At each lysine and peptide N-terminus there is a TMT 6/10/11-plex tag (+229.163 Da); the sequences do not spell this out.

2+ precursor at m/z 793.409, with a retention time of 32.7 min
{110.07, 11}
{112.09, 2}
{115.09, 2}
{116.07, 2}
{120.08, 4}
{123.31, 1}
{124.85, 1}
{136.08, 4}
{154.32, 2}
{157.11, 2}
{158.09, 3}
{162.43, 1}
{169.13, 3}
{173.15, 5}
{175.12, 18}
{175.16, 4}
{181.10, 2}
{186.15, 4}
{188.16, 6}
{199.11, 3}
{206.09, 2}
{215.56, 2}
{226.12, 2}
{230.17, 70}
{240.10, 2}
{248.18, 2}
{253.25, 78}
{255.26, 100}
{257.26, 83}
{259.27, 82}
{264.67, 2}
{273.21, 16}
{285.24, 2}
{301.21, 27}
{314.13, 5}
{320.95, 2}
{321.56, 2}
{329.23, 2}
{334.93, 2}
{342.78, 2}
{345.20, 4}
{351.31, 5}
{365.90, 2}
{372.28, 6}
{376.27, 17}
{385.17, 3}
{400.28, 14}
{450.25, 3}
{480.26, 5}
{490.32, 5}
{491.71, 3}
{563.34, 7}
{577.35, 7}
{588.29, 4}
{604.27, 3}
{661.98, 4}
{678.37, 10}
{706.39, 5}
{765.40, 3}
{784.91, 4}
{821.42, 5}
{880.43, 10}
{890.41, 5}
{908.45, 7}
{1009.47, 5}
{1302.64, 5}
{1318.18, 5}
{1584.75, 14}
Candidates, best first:
* AVYDSDESNK | confident
Explained intensity: 30% | Backbone bonds with an ion: 9 of 9 | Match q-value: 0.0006 | Species: Pisum sativum | Neutral mass: 1584.803 Da | Specificity: one end was not made by the enzyme
Annotation:
- 376.27: y1
- 490.32: y2
- 577.35: y3
- 706.39: y4
- 821.42: y5
- 908.45: y6
- 301.21: b1
- 400.28: b2
- 563.34: b3
- 678.37: b4
- 765.40: b5
- 880.43: b6
- 1009.47: b7
- 273.21: a1
- 372.28: a2
- 136.08: imm(Y)
- 230.17: cleaved tag

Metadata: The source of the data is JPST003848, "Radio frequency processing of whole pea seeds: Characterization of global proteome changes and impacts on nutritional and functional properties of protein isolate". The sample under study is from Lathyrus oleraceus subsp. oleraceus. Sample details: material: seed protein isolate. Protease for the digest: trypsin. Instrument = Q Exactive.